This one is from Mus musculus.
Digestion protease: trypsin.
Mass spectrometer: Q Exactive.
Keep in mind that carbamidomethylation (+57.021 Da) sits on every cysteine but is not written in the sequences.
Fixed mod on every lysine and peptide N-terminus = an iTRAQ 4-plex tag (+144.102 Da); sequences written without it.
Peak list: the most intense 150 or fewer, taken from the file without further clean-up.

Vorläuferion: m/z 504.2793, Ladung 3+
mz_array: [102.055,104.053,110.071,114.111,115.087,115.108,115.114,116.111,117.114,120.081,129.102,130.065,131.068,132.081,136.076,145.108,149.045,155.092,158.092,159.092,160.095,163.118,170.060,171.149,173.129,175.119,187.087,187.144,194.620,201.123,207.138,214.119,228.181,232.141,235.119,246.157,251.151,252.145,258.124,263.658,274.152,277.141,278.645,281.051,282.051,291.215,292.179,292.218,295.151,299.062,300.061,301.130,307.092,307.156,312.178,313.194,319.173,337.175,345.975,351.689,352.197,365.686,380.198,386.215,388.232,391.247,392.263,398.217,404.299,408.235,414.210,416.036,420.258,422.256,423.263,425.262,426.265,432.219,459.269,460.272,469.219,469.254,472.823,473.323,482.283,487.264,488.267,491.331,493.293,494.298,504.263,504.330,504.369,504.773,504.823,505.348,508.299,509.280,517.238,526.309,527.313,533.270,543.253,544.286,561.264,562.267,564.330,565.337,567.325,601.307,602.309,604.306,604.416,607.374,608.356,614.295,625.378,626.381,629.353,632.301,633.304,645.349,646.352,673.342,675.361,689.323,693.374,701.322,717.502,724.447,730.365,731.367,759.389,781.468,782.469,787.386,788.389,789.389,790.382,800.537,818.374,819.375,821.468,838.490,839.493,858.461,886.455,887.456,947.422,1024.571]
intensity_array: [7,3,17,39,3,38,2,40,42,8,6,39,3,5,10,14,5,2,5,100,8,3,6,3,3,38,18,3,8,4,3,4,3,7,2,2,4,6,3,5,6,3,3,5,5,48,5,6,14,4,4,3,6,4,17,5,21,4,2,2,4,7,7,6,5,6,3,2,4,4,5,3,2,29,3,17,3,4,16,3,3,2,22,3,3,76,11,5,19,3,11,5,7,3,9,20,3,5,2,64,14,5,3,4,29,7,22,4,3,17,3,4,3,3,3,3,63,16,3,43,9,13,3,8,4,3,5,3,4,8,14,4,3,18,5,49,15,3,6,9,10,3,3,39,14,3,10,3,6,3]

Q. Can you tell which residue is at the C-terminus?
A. R (arginine).

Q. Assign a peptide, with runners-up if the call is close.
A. SSPAWGGVVTLHR, almost certain

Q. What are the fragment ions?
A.
110.071: Imm-H
114.111: reporter ion
115.108: reporter ion
115.114: reporter ion
116.111: reporter ion
117.114: reporter ion
145.108: whole tag
158.092: y1-NH3+
159.092: Imm-W
160.095: Imm-W 13C
173.129: int(VT-CO)
175.119: y1+
201.123: int(VT)
214.119: int(GGV)
232.141: b1+
251.151: int(LH)
258.124: int(AW)
263.658: y4++
295.151: y2-NH3+
301.130: int(WGG)
312.178: y2+
313.194: y5++
319.173: b2+
352.197: int(TLH)
388.232: a3+
398.217: b3-H2O+
408.235: y3-NH3+
425.262: y3+
426.265: y3+ 13C
459.269: a4+
460.272: a4+ 13C
469.219: int(PAWGG)
469.254: b4-H2O+
487.264: b4+
488.267: b4+ 13C
508.299: y4-H2O+
509.280: y4-NH3+
526.309: y4+
527.313: y4+ 13C
607.374: y5-H2O+
608.356: y5-NH3+
625.378: y5+
626.381: y5+ 13C
645.349: a5+
646.352: a5+ 13C
673.342: b5+
724.447: y6+
730.365: b6+
731.367: b6+ 13C
759.389: a7+
781.468: y7+
782.469: y7+ 13C
787.386: b7+
788.389: b7+ 13C
789.389: b7+ 13C2
821.468: y8-NH3+
838.490: y8+
839.493: y8+ 13C
858.461: a8+
886.455: b8+
887.456: b8+ 13C
1024.571: y9+

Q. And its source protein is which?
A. Alanyl-tRNA editing protein Aarsd1 (Aarsd1, Q3THG9), residues 306 to 318 (not unique: other genes encoding it, 1).

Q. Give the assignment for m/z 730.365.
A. Peak at m/z 730.365, assigned b6+: the first 6 residues (SSPAWG), charge 1+.

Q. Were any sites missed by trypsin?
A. The peptide contains none.

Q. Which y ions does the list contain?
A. y1, y2, y3, y4, y5, y6, y7, y8 and y9.